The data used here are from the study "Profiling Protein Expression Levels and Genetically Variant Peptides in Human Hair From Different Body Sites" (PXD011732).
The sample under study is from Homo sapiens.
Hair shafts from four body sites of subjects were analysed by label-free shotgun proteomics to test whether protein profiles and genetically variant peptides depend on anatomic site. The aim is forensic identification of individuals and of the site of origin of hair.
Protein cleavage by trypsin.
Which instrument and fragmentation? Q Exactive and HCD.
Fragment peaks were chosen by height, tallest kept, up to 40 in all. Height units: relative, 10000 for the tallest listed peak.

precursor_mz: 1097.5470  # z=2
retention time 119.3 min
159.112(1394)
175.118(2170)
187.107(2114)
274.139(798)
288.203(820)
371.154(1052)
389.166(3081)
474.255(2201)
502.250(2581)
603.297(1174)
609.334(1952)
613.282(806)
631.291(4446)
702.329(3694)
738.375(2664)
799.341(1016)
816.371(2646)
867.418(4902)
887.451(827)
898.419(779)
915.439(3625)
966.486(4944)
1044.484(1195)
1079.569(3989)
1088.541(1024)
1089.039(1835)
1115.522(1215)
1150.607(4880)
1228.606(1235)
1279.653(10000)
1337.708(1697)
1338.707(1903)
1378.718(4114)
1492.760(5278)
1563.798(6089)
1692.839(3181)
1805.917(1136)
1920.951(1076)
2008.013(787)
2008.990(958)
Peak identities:
159.112  a1+
175.118  y1+
274.139  b2+
288.203  y2+
371.154  b3-H2O+
389.166  b3+
474.255  a4+
502.250  b4+
603.297  a5+
609.334  y5+
613.282  b5-H2O+
631.291  b5+
702.329  b6+
738.375  y6+
799.341  b7-NH3+
816.371  b7+
867.418  y7+
898.419  b8-NH3+
915.439  b8+
966.486  y8+
1044.484  b9+
1079.569  y9+
1088.541  prec-H2O++
1089.039  prec-NH3++
1115.522  b10+
1150.607  y10+
1228.606  b11+
1279.653  y11+
1378.718  y12+
1492.760  y13+
1563.798  y14+
1692.839  y15+
1805.917  y16+
1920.951  y17+
Possible sequences:
1. K[Carboxymethyl]SDLEANVEALVEESSFLR (55%)
2. [Carboxymethyl]-KSDLEANVEALVEESSFLR (20%)
The fragments leave the site open.